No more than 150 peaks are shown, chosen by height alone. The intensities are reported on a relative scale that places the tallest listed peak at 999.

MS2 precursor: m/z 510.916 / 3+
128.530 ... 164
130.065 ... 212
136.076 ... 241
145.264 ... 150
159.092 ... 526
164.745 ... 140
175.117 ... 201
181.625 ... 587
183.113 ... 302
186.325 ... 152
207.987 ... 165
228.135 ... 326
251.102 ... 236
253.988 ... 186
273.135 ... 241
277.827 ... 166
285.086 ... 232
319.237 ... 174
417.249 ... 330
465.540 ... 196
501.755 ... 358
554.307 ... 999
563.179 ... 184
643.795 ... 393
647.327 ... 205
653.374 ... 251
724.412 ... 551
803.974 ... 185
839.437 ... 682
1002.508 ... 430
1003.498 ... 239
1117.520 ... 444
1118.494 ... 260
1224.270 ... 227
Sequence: LNWDYDAVHIER (almost certain, 99%)
PTMs: none
Formula: C69H99N19O21
Monoisotopic mass: 1529.7263 Da
Bonds covered: 9 of 11
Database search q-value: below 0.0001
Measured neutral mass: 1529.726 Da
Marked peaks: 175.117 (y(1)) | 417.249 (y(3)) | 554.307 (y(4)) | 653.374 (y(5)) | 724.412 (y(6)) | 839.437 (y(7)) | 1002.508 (y(8)) | 501.755 (y(8)(2+)) | 1117.520 (y(9)) | 228.135 (b(2)) | 643.795 (y(10)-NH3(2+)) | 136.076 (imm(Y)) | 159.092 (imm(W))

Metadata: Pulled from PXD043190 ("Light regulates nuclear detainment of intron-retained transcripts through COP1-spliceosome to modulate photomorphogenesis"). Sample organism: Arabidopsis thaliana. Sample conditions: genotype: DCS1 overexpression (YFP tag); treatment: immunoprecipitation bait DCS1 (YFP tag). The sample was digested using trypsin. Fragmentation was carried out by HCD, with Orbitrap Fusion as the instrument.